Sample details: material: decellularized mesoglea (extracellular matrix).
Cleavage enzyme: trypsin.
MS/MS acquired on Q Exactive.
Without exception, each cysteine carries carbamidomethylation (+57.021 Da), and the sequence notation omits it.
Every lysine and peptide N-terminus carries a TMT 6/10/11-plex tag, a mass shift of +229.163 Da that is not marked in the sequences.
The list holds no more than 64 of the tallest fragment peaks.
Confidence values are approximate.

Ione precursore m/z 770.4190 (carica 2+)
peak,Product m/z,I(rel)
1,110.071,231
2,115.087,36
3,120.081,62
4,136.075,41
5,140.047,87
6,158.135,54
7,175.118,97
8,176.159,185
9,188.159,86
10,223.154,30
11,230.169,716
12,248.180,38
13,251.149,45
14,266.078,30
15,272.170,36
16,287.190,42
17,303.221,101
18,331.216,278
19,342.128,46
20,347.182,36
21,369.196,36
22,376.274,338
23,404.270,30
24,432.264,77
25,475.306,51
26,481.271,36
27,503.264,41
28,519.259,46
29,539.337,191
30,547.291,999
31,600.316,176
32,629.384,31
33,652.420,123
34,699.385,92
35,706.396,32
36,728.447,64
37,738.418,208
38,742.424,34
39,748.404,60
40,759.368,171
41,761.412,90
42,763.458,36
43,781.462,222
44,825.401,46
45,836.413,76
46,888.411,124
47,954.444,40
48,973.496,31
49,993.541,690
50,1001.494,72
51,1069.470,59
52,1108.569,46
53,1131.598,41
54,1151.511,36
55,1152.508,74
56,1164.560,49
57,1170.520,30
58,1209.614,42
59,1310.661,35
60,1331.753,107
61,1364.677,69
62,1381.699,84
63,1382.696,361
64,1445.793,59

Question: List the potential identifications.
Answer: TTDPDELYK
How sure: almost certain
Alternative assignments: none in contention

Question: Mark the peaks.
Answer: 136.075 = Imm-Y | 230.169 = tag ion | 303.221 = a1 | 331.216 = b1 | 342.128 = internal PDE | 376.274 = y1 | 404.270 = a2 | 432.264 = b2 | 539.337 = y2 | 547.291 = b3 | 652.420 = y3 | 759.368 = b5 | 761.412 = p-H2O++ | 763.458 = y4-H2O | 781.462 = y4 | 888.411 = b6 | 973.496 = a7 | 993.541 = y6 | 1001.494 = b7 | 1108.569 = y7 | 1164.560 = b8 | 1209.614 = y8

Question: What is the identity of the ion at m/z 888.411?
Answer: m/z 888.411 is due to b6, that is, the first 6 residues (TTDPDE), charge 1+.

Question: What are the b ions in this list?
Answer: b1, b2, b3, b5, b6, b7 and b8.

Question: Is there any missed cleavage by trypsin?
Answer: Zero missed sites.

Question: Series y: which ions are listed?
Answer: y1, y2, y3, y4, y6, y7 and y8.